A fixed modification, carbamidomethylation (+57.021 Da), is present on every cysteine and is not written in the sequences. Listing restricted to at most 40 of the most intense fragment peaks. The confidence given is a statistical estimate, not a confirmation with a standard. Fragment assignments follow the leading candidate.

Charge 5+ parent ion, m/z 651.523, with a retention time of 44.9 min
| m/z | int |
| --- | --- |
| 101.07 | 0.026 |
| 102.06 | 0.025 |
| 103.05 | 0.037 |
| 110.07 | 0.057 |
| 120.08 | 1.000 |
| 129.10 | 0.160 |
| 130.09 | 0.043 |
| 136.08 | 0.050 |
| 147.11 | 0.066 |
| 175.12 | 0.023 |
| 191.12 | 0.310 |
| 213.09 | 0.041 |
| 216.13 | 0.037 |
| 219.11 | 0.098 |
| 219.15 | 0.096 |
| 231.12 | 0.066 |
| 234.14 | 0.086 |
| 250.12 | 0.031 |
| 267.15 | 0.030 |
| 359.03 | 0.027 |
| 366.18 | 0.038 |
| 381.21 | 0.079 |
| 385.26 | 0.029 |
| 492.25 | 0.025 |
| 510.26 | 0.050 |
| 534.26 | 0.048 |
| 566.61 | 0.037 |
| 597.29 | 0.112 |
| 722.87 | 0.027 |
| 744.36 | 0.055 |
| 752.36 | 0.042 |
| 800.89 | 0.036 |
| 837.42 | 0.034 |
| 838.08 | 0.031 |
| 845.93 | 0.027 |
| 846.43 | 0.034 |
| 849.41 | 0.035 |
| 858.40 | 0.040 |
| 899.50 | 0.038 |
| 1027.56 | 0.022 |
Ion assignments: y1 = 147.11 | y2 = 234.14 | y3 = 381.21 | y4 = 510.26 | y5 = 597.29 | y6 = 744.36 | y7 = 858.40 | b2 = 219.11 | b3 = 366.18 | b21³⁺ = 837.42 | y1-H2O = 129.10 | y1-NH3 = 130.09 | y2-H2O = 216.13 | y4-H2O = 492.25 | a2 = 191.12 | internal-PD = 213.09 | immonium Q = 101.07 | immonium E = 102.06 | immonium H = 110.07 | immonium F = 120.08
What it could be:
- AFFVQTCREEHKKKHPDASVNFSEFSK | strong, 90%
Chemical formula: C145H217N41O43S
Calculated mass: 3252.5775 Da
Share of listed intensity explained: 76%
Taxon: Homo sapiens
Measured neutral mass: 3252.579 Da
Order not fixed by the main ion series: A1-F2, V4-V20

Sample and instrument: Sample species: Homo sapiens. Conditions of this sample: material: peripheral blood mononuclear cells; treatment: inflammatory stimulation plus dexamethasone; extract: nuclear proteins; method: Q Exactive LC-MS/MS. How were the ions fragmented? By HCD.